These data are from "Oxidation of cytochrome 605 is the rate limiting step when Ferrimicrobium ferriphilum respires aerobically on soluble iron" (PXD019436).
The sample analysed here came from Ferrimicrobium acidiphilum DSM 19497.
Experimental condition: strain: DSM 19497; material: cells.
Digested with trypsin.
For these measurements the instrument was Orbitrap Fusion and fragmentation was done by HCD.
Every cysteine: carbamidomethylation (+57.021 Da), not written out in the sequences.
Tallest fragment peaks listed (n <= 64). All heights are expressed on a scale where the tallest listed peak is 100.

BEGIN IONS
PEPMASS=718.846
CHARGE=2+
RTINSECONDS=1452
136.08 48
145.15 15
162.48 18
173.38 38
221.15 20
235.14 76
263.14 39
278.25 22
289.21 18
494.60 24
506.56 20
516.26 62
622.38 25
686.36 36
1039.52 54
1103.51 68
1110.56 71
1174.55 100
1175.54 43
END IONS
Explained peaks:
mz,ion
516.26,y4
686.36,y6 +GL
1103.51,y11
1174.55,y12 +A
263.14,b2 +YV
1039.52,y11-64
1110.56,y12-64
235.14,a2
136.08,immonium Y
Peptide: YVAGGSSEGLPM(ox)PR
Reliability: probable, 90%
Elemental formula: C61H97N17O21S; Calculated mass: 1435.6766 Da; Intensity explained: 70%; From protein: Undecaprenyl-phosphate mannosyltransferase (FEAC_23820, A0A0D8FRK5); Protein positions: 126-139; Species: Ferrimicrobium acidiphilum; Neutral mass: 1435.677 Da; Order not fixed by the main ion series: Y1-V2, G4-E8, G9-L10, P11-R14